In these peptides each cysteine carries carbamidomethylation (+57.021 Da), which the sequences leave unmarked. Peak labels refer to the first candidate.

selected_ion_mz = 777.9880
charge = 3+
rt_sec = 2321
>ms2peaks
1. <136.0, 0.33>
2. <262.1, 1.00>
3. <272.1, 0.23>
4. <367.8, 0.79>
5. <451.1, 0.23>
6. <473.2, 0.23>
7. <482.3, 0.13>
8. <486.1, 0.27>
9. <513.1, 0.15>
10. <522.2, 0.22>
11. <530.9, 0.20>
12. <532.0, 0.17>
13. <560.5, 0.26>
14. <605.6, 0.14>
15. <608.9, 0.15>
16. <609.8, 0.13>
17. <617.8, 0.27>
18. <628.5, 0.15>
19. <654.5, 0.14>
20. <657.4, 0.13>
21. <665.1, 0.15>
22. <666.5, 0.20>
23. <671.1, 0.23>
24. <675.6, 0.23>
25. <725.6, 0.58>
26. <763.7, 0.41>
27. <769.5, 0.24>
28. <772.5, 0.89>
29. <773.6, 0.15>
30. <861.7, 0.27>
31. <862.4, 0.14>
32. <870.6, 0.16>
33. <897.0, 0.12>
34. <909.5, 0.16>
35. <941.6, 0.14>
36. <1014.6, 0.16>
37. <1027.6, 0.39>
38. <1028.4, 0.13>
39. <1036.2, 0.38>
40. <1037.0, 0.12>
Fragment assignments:
262.1	y2
367.8	y6^2
725.6	y19^3
1036.2	b18^2
136.0	imm(Y)
617.8	y10^2
560.5	y9^2
671.1	y18^3
451.1	b3
675.6	y11^2
473.2	y4-H2O
522.2	b4
870.6	y15^2
941.6	y17^2
482.3	y8^2
897.0	y16-H2O^2
Candidate sequences:
- (carb)-DYEAAGAFDDDRNDSRNDSR - 0.25

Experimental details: The study covers Rhizobium sp. Leaf68 and Sphingomonas sp. Leaf257. Digest: trypsin. MS instrument: Orbitrap Fusion | fragmentation: HCD. Low-resolution MS/MS; allow 0.5 m/z on fragment masses.